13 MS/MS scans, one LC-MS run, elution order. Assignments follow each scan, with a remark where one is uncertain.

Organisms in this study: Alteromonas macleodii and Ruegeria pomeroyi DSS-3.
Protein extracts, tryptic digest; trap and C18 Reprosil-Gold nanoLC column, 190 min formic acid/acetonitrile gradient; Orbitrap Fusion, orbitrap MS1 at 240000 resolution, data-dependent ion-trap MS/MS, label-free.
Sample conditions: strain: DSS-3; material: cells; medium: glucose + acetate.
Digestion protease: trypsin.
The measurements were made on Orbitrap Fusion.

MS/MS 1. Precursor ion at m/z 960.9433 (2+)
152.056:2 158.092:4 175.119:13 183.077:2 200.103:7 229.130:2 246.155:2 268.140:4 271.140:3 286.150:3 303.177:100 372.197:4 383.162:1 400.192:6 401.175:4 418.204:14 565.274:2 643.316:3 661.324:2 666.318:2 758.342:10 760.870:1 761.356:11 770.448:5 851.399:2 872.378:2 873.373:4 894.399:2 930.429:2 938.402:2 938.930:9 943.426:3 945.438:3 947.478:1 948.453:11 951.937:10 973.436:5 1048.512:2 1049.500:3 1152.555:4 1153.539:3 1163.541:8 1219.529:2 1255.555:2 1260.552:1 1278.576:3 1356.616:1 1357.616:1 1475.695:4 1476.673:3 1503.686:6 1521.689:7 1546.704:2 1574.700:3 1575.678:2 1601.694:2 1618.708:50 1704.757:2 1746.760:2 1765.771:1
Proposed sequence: AQAESRDNTPGGATFN[+0.9840]GAR (99%)
Ions assigned: {"y1-NH3": 158.09, "y1": 175.12, "b2-NH3": 183.08, "b2": 200.10, "y2-NH3": 229.13, "y2": 246.16, "b3": 271.14, "y3-NH3": 286.15, "y3": 303.18, "y4-H2O": 400.19, "y4-NH3": 401.18, "y4": 418.20, "y5": 565.27, "b6": 643.32, "y6": 666.32, "b7": 758.34, "y15++": 761.36, "y9": 851.40, "b8": 872.38, "a9": 945.44, "y10": 948.45, "precursor-H2O++": 951.94, "b9": 973.44, "y11": 1049.50, "y12": 1163.54, "b13": 1255.56, "y13-H2O": 1260.55, "y13": 1278.58, "b14": 1356.62, "b14 isotope": 1357.62, "a15": 1475.70, "b15": 1503.69, "y15": 1521.69, "b16-NH3": 1601.69, "b16": 1618.71, "y17-NH3": 1704.76, "b18": 1746.76}

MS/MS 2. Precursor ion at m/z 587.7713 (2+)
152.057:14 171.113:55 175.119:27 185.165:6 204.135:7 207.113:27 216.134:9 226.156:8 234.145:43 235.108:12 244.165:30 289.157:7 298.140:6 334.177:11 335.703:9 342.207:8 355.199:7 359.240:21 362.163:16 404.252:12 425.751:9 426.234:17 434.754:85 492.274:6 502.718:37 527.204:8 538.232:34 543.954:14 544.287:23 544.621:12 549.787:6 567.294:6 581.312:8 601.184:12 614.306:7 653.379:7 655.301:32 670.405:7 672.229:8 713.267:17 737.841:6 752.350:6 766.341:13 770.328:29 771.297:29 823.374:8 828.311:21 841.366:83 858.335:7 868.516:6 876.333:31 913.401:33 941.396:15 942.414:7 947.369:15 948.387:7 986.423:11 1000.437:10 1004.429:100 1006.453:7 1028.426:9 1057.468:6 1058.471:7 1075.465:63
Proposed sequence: VAYADNDGISK, carrying a sodium ion in place of a proton (+21.982 Da) at an undetermined site (90%)
Ions assigned: {"b2": 171.11, "AY-CO internal": 207.11, "y2-H2O": 216.13, "y2": 234.15, "AY internal": 235.11, "b3": 334.18, "y4": 404.25, "y9++": 502.72, "y10++": 538.23, "y7": 770.33, "b7": 771.30, "b8": 828.31, "y8": 841.37, "a9": 913.40, "b9": 941.40, "y9-H2O": 986.42, "a10": 1000.44, "y9": 1004.43, "b10": 1028.43, "y10": 1075.47}

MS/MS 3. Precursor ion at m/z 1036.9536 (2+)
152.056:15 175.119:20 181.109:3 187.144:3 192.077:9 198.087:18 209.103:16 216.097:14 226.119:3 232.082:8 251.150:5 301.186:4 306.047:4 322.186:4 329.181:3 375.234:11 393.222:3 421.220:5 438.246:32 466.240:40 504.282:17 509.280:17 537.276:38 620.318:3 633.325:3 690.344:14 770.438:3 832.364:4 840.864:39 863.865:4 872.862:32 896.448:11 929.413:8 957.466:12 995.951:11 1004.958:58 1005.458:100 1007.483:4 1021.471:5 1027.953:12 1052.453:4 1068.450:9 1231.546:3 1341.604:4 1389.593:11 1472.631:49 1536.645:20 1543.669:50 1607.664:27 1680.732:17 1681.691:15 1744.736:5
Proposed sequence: GSALHAM[+15.9949]N[-17.0265]GTEPSMGEESIR (70%)
Ions assigned: {"y1": 175.12, "HA-CO internal": 181.11, "b3-H2O": 198.09, "HA internal": 209.10, "b3": 216.10, "LH internal": 251.15, "a4": 301.19, "ALH internal": 322.19, "b4": 329.18, "y3": 375.23, "ALHA internal": 393.22, "a5": 438.25, "b5": 466.24, "y4": 504.28, "a6": 509.28, "b6": 537.28, "b7-CH4SO": 620.32, "y5": 633.33, "y6": 690.34, "y16-CH4SO++": 840.86, "y16-H2O++": 863.87, "y16++": 872.86, "y17++": 929.41, "precursor-CH4SO++": 1004.96, "y9": 1005.46, "precursor-H2O++": 1027.95, "b11": 1068.45, "y13": 1389.59, "y14-CH4SO": 1472.63, "y14": 1536.65, "y15-CH4SO": 1543.67, "y15": 1607.66, "y16-CH4SO": 1680.73, "y16": 1744.74}

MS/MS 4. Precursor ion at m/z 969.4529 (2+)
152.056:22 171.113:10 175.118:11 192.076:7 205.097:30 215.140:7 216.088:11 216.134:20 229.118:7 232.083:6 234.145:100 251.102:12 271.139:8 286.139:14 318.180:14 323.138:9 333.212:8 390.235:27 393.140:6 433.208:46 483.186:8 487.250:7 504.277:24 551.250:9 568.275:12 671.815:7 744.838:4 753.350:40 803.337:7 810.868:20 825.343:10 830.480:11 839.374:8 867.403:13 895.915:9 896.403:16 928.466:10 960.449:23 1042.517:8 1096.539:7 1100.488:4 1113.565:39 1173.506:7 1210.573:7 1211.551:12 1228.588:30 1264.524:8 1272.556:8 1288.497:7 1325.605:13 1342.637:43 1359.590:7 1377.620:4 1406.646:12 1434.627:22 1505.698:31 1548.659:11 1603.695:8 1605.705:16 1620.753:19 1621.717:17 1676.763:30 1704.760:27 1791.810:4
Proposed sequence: FGLDYNDAN[-17.0265]DRAVNGVSK (70%)
Ions assigned: {"GL internal": 171.11, "b2": 205.10, "y2-H2O": 216.13, "LD internal": 229.12, "y2": 234.15, "VNG internal": 271.14, "GLD internal": 286.14, "b3": 318.18, "y3": 333.21, "y4": 390.24, "DYN internal": 393.14, "b4": 433.21, "y5-NH3": 487.25, "y5": 504.28, "y13++": 671.82, "y14-NH3++": 744.84, "y14++": 753.35, "b15++": 803.34, "y15++": 810.87, "b7": 825.34, "y8": 830.48, "y16++": 867.40, "y17++": 895.92, "b17++": 896.40, "y9-NH3": 928.47, "precursor-H2O++": 960.45, "y10": 1042.52, "y11-NH3": 1096.54, "y11": 1113.57, "y12-H2O": 1210.57, "y12-NH3": 1211.55, "y12": 1228.59, "b11": 1264.52, "y13-NH3": 1325.61, "y13": 1342.64, "b13": 1434.63, "y14": 1505.70, "b14": 1548.66, "y15-NH3": 1603.70, "b15": 1605.71, "y15": 1620.75, "a16": 1676.76, "b16": 1704.76, "b17": 1791.81}

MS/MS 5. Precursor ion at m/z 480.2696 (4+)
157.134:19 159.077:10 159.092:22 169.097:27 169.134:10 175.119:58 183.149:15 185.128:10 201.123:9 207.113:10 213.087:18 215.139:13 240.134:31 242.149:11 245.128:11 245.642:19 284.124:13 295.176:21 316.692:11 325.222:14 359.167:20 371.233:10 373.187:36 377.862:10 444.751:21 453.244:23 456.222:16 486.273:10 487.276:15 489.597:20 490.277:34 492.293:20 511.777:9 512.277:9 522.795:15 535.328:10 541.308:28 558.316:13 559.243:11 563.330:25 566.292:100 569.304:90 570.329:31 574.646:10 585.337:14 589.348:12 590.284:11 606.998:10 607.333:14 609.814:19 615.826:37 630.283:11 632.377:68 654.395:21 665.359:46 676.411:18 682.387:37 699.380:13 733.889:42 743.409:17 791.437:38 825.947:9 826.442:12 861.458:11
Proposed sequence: VPAAIHVVPEALEGGPIAR + a sodium ion in place of a proton (+21.982 Da) (site open) (90%)
Ions assigned: {"a2": 169.13, "y1": 175.12, "PAA internal": 240.13, "b6++": 295.18, "y14+++": 489.60, "PAAIH internal": 490.28, "y11++": 566.29, "y6": 570.33, "y17+++": 574.65, "b6": 589.35, "y18+++": 607.00, "y18+++ isotope": 607.33, "y12++": 615.83, "y13++": 665.36, "y7": 699.38, "y14++": 733.89, "y16++": 825.95, "y16++ isotope": 826.44, "y17++": 861.46}

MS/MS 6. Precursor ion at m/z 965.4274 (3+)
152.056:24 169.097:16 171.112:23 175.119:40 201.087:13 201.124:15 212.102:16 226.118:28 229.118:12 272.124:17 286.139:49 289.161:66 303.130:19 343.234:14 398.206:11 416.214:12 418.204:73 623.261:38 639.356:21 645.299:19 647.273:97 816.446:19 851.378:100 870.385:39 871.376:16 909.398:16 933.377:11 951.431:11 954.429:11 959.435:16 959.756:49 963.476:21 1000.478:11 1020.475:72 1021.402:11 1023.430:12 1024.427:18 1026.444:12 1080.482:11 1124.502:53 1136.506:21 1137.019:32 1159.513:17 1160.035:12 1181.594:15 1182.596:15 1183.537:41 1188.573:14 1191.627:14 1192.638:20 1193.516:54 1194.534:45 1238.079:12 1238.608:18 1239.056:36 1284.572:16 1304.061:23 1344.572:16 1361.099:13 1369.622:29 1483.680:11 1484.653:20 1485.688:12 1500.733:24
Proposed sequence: AVDLSDLIDNDSRNPNLSGGGDGGDENR + a sodium ion in place of a proton (+21.982 Da) (site open) (40%)
Ions assigned: {"b2": 171.11, "y1": 175.12, "LS internal": 201.12, "NP internal": 212.10, "DL internal": 229.12, "b3": 286.14, "y2": 289.16, "y3": 418.20, "b6": 623.26, "y6": 647.27, "y17++": 851.38, "y25+++": 870.39, "precursor-H2O+++": 959.44, "precursor-NH3+++": 959.76, "y20++": 1023.43, "b22++": 1124.50, "y22++": 1136.51, "b11": 1193.52, "y14": 1344.57}

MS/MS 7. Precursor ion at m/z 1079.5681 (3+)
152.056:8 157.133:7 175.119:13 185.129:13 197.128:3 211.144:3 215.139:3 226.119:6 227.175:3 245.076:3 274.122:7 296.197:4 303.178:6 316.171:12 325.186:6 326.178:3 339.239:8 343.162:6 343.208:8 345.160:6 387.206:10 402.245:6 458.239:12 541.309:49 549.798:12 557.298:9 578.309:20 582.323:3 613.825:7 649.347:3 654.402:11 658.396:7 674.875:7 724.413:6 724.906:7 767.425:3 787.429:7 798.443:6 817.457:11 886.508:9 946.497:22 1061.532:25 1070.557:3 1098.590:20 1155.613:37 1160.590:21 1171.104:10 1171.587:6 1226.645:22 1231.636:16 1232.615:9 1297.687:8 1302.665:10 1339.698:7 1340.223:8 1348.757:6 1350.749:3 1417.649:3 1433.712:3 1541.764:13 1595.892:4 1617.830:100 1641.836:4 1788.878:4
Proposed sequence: LTVGADPLKPQVEVFVDEAAGPDVEQKVQR selected as M+2 (80%); LTVGADPLKPQ[+0.9840]VEVFVDEAAGPDVEQKVQR selected as M+1 (20%)
Ions assigned, assuming the first: {"y1": 175.12, "b2-H2O": 197.13, "b2": 215.14, "AGP internal": 226.12, "b3-H2O": 296.20, "y2": 303.18, "PQV internal": 325.19, "PLK internal": 339.24, "VGAD internal": 343.16, "y3": 402.25, "y9++": 549.80, "b6": 557.30, "y10++": 578.31, "y11++": 613.83, "y12++": 649.35, "y5": 658.40, "b13++": 674.88, "b14++": 724.41, "b8": 767.43, "y6": 787.43, "y7": 886.51, "y9": 1098.59, "y10": 1155.61, "y11": 1226.65, "y12": 1297.69, "y24++": 1339.70, "b13": 1348.76, "y14": 1541.76}

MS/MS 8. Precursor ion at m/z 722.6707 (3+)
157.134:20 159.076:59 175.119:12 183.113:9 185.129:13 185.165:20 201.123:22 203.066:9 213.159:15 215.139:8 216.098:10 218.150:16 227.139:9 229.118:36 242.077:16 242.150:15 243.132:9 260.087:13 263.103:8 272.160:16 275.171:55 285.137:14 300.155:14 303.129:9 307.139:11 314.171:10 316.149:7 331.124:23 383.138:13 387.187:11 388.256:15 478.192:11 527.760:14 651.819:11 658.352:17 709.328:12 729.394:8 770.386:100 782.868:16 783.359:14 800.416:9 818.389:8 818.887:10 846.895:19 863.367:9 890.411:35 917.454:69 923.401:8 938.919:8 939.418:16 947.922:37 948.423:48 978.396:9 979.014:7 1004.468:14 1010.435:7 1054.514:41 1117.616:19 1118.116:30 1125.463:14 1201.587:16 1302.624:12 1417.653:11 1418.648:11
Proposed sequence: SAIDSGAFDTFHFPD[-18.0106]GMIGAK (85%)
Ions assigned: {"AI-CO internal": 157.13, "b2": 159.08, "AI internal": 185.13, "y2-NH3": 201.12, "DS internal": 203.07, "SGA internal": 216.10, "y2": 218.15, "ID internal": 229.12, "DSG-H2O internal": 242.08, "IGA internal": 242.15, "DSG internal": 260.09, "FD internal": 263.10, "b3": 272.16, "y3": 275.17, "FH internal": 285.14, "AID internal": 300.16, "IDS internal": 316.15, "DSGA internal": 331.12, "PD[-18.0106]GM internal": 383.14, "b4": 387.19, "y4": 388.26, "y10++": 527.76, "y12++": 651.82, "y13++": 709.33, "y8": 770.39, "y14++": 782.87, "y15++": 818.39, "y15++ isotope": 818.89, "y16++": 846.90, "y17++": 890.41, "y9": 917.45, "y18-H2O++": 938.92, "y18-NH3++": 939.42, "y18++": 947.92, "y18++ isotope": 948.42, "y19++": 1004.47, "y10": 1054.51, "y11": 1201.59, "y12": 1302.62, "y13": 1417.65, "y13 isotope": 1418.65}

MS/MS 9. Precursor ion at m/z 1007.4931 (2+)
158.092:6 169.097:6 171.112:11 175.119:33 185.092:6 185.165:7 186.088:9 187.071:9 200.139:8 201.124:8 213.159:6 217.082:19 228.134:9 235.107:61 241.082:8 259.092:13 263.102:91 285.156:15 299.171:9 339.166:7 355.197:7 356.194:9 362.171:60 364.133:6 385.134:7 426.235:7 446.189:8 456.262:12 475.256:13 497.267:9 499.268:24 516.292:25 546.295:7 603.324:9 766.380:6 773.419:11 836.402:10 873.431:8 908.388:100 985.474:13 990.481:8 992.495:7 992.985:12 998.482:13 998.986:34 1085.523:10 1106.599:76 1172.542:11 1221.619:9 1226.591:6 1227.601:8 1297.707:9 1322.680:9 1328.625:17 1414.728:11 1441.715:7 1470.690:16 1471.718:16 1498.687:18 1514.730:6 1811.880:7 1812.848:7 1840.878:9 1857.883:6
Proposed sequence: no reliable match

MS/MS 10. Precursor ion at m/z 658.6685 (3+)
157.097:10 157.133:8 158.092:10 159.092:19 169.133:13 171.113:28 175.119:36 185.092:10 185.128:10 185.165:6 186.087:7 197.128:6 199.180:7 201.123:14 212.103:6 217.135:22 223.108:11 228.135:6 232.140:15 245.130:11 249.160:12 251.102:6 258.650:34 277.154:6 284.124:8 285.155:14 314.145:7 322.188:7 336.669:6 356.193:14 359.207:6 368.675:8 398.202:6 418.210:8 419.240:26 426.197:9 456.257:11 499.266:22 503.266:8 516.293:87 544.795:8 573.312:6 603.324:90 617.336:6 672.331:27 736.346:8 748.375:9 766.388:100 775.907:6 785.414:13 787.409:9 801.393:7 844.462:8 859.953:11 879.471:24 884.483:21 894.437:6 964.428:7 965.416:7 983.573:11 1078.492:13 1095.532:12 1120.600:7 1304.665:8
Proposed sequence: GLNAQWTD[-18.0106]GGLLYSPPFR (55%); GLNAQWT[-18.0106]DGGLLYSPPFR (30%)
Ions assigned, assuming the first: {"SP-CO internal": 157.10, "y1-NH3": 158.09, "imm(W)": 159.09, "b2": 171.11, "y1": 175.12, "SP internal": 185.09, "NA internal": 186.09, "PF-CO internal": 217.14, "YS-CO internal": 223.11, "LN internal": 228.14, "PF internal": 245.13, "LY-CO internal": 249.16, "YS internal": 251.10, "y4++": 258.65, "LY internal": 277.15, "b3": 285.16, "NAQ internal": 314.15, "y2": 322.19, "b4": 356.19, "y3": 419.24, "y4-NH3": 499.27, "y4": 516.29, "y10-H2O++": 544.80, "y5": 603.32, "y6-H2O": 748.38, "y6": 766.39, "y14-NH3++": 801.39, "y7": 879.47, "b10-H2O": 964.43, "b10-NH3": 965.42, "b11-NH3": 1078.49, "b11": 1095.53, "y12": 1304.67}

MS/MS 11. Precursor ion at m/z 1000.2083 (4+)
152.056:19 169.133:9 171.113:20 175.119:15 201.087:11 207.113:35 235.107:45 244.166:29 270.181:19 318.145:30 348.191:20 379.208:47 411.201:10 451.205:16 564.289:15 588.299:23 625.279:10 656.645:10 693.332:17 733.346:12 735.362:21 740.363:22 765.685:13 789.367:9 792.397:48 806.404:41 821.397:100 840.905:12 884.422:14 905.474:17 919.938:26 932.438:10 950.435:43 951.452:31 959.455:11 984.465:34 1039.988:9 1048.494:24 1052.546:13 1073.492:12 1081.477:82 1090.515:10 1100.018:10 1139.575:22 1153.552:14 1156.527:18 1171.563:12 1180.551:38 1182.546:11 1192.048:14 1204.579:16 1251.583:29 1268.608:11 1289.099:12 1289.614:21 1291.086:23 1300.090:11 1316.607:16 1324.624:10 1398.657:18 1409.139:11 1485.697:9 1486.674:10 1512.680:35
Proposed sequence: AGGHQIEVPFTSGRGDASAEQTDAESFAVMEPVMDGFR selected as M+1 (99%)
Ions assigned: {"AV internal": 171.11, "y1": 175.12, "AE internal": 201.09, "SF-CO internal": 207.11, "SF internal": 235.11, "y3": 379.21, "y7++": 411.20, "b5": 451.21, "b6": 564.29, "y5": 625.28, "b20+++": 656.65, "b7": 693.33, "b8": 792.40, "y7": 821.40, "b17++": 840.91, "b18++": 884.42, "b19++": 919.94, "y8-H2O": 932.44, "y8": 950.44, "b20++": 984.47, "b21-NH3++": 1039.99, "b21++": 1048.49, "y9": 1081.48, "b22-NH3++": 1090.52, "b23++": 1156.53, "y10": 1180.55, "b24++": 1192.05, "y11": 1251.58, "b26-H2O++": 1291.09, "b26++": 1300.09, "y12": 1398.66, "b28++": 1409.14, "y13": 1485.70}

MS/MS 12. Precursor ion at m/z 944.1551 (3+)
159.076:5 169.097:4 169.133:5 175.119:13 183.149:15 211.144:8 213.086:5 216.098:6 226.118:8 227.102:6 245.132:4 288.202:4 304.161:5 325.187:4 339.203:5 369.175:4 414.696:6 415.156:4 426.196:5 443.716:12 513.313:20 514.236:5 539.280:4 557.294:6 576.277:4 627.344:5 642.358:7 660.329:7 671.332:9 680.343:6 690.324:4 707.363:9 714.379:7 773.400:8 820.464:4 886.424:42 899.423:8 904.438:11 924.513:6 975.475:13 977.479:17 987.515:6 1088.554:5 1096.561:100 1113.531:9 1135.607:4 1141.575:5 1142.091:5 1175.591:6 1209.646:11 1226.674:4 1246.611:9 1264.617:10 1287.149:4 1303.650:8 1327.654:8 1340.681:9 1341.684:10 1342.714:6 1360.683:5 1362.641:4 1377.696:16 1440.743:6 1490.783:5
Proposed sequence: ESGLGINPQLN[-17.0265]GTIIMLPIPELNEER (15%); ESGLGINPQ[-17.0265]LNGTIIMLPIPELNEER (10%); ESGLGIN[-17.0265]PQLNGTIIMLPIPELNEER (10%)
Ions assigned, assuming the first: {"GT internal": 159.08, "y1": 175.12, "LP-CO internal": 183.15, "LP internal": 211.14, "PQ internal": 226.12, "PE internal": 227.10, "IM internal": 245.13, "y2": 304.16, "INP internal": 325.19, "PQL internal": 339.20, "b4-H2O": 369.18, "b5-H2O": 426.20, "y7++": 443.72, "b6-H2O": 539.28, "b6": 557.29, "y5": 660.33, "b7": 671.33, "y7": 886.42, "y9": 1096.56, "y10": 1209.65, "b13-H2O": 1246.61, "b13": 1264.62, "y11": 1340.68, "y11 isotope": 1341.68, "b14-NH3": 1360.68, "b14": 1377.70, "b15": 1490.78}

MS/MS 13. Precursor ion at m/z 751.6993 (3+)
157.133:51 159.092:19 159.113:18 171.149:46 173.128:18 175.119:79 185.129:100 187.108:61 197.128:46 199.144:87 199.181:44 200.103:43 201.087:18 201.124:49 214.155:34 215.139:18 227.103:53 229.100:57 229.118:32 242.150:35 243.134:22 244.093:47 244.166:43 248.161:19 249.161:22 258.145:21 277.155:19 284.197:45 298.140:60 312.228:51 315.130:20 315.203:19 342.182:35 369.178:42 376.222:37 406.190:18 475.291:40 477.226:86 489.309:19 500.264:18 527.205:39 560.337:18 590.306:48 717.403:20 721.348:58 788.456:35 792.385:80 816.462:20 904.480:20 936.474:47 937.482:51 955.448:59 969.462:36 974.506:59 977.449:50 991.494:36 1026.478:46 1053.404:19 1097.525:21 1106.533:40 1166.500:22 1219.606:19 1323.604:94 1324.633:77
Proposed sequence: VSIGIEDADDLIADLDQALTK plus a calcium ion in place of two protons (+37.947 Da), site not determined (40%)
Ions assigned: {"a2": 159.11, "b2": 187.11, "y2": 248.16, "y5": 560.34, "y7": 788.46, "y9": 974.51, "y18++": 977.45, "b10": 1053.40, "b11": 1166.50}